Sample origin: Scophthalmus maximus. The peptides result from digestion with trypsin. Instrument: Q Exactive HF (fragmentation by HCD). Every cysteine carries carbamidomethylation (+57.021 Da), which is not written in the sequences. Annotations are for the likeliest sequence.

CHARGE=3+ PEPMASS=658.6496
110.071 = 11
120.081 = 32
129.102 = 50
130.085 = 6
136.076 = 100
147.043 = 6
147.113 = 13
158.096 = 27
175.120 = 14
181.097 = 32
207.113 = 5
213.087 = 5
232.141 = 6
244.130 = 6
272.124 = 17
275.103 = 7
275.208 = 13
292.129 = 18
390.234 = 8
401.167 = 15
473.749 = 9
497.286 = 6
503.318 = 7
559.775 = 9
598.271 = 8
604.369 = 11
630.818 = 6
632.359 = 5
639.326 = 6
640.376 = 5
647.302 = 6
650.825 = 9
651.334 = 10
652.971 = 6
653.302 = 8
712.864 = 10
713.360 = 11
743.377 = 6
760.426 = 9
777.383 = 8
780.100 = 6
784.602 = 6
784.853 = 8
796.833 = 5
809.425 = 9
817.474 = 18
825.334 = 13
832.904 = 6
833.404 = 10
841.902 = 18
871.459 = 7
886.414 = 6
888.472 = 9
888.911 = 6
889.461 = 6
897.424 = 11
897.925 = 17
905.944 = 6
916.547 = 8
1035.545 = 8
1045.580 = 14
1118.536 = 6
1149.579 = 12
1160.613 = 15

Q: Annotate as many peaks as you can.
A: y1 = 147.113 | y2 = 275.208 | y3 = 390.234 | y4 = 503.318 | y5 = 632.359 | y6 = 760.426 | y7 = 888.472 | y8 = 1035.545 | y9 = 1149.579 | y10 2+ = 639.326 | y11 2+ = 712.864 | y12 2+ = 777.383 | y13 2+ = 841.902 | b2 = 292.129 | b6 = 825.334 | y1-H2O = 129.102 | y1-NH3 = 130.085 | y7-NH3 = 871.459 | y10-NH3 2+ = 630.818 | y13-H2O 2+ = 832.904 | y14-NH3 2+ = 897.424 | b2-NH3 = 275.103 | p-NH3 3+ = 652.971 | DK internal = 244.130 | imm. F = 120.081 | imm. Y = 136.076 | p-NH3 3+ 13C = 653.302 | y11 2+ 13C = 713.360 | y13-H2O 2+ 13C = 833.404 | y14-NH3 2+ 13C = 897.925

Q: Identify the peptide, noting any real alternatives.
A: YQEEFQNFQQELDKK [secure, 99%]

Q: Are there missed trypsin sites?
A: 1, on the C-terminal side of K14.

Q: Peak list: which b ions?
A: b2 and b6.

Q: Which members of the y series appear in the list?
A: y1, y2, y3, y4, y5, y6, y7, y8, y9, y10, y11, y12 and y13.

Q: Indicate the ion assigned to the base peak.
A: m/z: 136.076 | Ion: imm. Y | Description: the immonium ion of tyrosine